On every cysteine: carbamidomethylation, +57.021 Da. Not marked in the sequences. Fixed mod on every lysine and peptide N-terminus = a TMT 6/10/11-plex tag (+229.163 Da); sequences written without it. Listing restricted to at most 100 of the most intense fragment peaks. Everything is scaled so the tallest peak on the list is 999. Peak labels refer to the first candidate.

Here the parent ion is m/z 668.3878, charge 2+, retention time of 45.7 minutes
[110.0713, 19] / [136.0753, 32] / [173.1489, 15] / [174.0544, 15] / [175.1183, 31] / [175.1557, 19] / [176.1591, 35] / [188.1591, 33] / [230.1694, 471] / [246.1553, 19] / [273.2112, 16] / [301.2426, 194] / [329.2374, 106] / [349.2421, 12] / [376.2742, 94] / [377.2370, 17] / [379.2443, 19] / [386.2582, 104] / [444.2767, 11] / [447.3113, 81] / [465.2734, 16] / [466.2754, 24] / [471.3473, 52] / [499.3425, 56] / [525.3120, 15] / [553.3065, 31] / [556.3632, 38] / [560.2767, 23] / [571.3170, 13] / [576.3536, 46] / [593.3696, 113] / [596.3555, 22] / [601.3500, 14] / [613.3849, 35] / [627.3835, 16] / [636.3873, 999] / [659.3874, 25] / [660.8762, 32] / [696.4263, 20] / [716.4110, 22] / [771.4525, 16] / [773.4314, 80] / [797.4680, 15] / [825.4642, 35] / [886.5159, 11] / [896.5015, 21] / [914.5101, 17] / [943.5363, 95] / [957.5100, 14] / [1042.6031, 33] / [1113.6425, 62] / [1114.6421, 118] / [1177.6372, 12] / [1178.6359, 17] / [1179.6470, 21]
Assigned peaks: 376.27 -> y1+ +K, 447.31 -> y2+ +A, 576.35 -> y3+ +E, 329.24 -> b1+ +V, 386.26 -> b2+ +G, 499.34 -> b3+ +L, 556.36 -> b4+ +G, 613.38 -> b5+ +G, 716.41 -> y5-CH4SO+, 773.43 -> y6-CH4SO+, 886.52 -> y7-CH4SO+, 943.54 -> y8-CH4SO+, 696.43 -> b6-CH4SO+, 825.46 -> b7-CH4SO+, 896.50 -> b8-CH4SO+, 301.24 -> a1+, 471.35 -> a3+, 636.39 -> precursor-CH4SO++, 659.39 -> precursor-H2O++, 230.17 -> tag ion
Best match: VGLGGM[Oxidation]EAK
ID confidence: 99%
Modifications: oxidation on M6 | Elemental formula: C52[13C]8H104N12[15N]2O17S | Theoretical neutral mass: 1334.7634 Da | Mass error: -1.7 ppm | Explained intensity: 73% | Protein match: Delta-1-pyrroline-5-carboxylate synthase (Aldh18a1, Q9Z110) | Protein positions: 303-311

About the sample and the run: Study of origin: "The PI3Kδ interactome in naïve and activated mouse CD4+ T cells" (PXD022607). Material from Mus musculus was analysed. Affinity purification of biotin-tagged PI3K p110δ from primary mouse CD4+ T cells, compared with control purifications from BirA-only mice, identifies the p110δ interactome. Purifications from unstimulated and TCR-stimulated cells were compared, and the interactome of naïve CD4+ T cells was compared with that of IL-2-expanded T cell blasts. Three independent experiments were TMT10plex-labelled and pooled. Sample details: material: CD4+ T cell blasts; extract: streptavidin affinity purification; mixed: p110δ-AviTag vs control pull-down, unstimulated vs TCR-stimulated. The digestion used trypsin. Data were collected with HCD fragmentation on Q Exactive Plus.